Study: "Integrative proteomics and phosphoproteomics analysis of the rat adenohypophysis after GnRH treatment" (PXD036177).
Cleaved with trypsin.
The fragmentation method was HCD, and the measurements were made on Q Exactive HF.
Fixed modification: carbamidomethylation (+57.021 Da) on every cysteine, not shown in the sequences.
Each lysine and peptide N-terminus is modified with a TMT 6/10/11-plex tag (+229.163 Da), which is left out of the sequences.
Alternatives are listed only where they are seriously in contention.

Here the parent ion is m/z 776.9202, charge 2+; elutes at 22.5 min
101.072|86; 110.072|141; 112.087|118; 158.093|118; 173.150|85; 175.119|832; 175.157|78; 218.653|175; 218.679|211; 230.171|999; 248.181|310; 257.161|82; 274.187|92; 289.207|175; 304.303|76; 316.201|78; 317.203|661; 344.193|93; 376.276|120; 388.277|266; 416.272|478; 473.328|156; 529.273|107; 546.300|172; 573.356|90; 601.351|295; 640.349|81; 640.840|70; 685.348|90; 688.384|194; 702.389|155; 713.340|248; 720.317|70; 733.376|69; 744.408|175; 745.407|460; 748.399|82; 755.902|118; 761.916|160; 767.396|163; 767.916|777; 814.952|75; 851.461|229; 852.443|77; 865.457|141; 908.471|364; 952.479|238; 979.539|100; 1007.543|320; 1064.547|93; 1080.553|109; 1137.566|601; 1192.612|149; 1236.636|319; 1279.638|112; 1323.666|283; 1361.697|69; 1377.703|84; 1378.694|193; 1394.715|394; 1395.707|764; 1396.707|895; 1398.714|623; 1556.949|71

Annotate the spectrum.
175.12 y1 +R; 274.19 y2 +V; 546.30 y5 +GQS; 702.39 y7 +GV; 865.46 y8 +Y; 952.48 y9 +S; 1080.55 y10 +Q; 1137.57 y11 +G; 1236.64 y12 +V; 317.20 b1 +S; 416.27 b2 +V; 601.35 b4 +GQ; 688.38 b5 +S; 851.46 b6 +Y; 908.47 b7 +G; 1007.54 b8 +V; 1064.55 b9 +G; 1192.61 b10 +Q; 1279.64 b11 +S; 1378.69 b12 +V; 158.09 y1-NH3; 257.16 y2-NH3; 344.19 y3-NH3; 529.27 y5-NH3; 1361.70 b12-NH3; 289.21 a1; 388.28 a2; 573.36 a4; 979.54 a8; 767.92 precursor-H2O²⁺; 101.07 Imm-Q; 112.09 Imm-R-NH3; 230.17 intact tag

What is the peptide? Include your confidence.
1. SVGQSYGVGQSVR (secure)

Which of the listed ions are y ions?
y1, y2, y5, y7, y8, y9, y10, y11 and y12.

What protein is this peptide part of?
Activity-dependent neuroprotector homeobox protein (Adnp, Q9JKL8), residues 336 to 348.